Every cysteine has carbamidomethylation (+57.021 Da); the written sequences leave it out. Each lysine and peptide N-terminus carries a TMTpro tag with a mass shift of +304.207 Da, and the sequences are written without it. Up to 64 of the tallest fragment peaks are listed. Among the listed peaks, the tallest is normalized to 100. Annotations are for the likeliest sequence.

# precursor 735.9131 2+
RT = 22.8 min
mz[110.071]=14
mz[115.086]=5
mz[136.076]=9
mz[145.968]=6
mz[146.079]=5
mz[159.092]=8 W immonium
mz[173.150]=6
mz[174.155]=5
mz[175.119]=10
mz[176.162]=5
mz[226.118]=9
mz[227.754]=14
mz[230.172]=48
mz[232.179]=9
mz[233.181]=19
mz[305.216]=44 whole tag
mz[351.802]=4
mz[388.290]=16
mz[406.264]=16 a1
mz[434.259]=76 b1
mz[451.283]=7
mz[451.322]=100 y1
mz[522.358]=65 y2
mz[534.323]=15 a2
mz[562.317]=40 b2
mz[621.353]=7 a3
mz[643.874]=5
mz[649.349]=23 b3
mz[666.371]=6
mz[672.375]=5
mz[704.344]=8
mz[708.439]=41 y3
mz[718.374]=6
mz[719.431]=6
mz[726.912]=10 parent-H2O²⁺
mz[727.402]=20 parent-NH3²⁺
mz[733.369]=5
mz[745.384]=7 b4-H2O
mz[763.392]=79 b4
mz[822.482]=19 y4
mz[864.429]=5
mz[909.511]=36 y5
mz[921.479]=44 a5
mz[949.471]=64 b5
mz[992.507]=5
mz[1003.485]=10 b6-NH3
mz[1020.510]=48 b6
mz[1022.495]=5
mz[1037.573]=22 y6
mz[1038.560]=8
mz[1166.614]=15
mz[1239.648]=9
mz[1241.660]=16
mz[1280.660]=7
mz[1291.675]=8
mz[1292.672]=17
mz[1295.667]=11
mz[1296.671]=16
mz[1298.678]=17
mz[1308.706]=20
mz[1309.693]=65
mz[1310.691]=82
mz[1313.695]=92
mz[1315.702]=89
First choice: EQSNWAK
Probability: 0.99
Mods: only the fixed ones
Calculated monoisotopic mass: 1469.8124 Da
Cleavages seen: 6 of 6
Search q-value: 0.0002
Protein match: 5'-3' exoribonuclease 1 (XRN1, Q8IZH2)
Position in protein: 766-772
Organism: Homo sapiens

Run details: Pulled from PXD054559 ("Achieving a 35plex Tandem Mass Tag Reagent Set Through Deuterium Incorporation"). Sample source (organism): Homo sapiens. Sample conditions: material: cells. Protein cleavage by trypsin. Spectra were acquired by HCD fragmentation.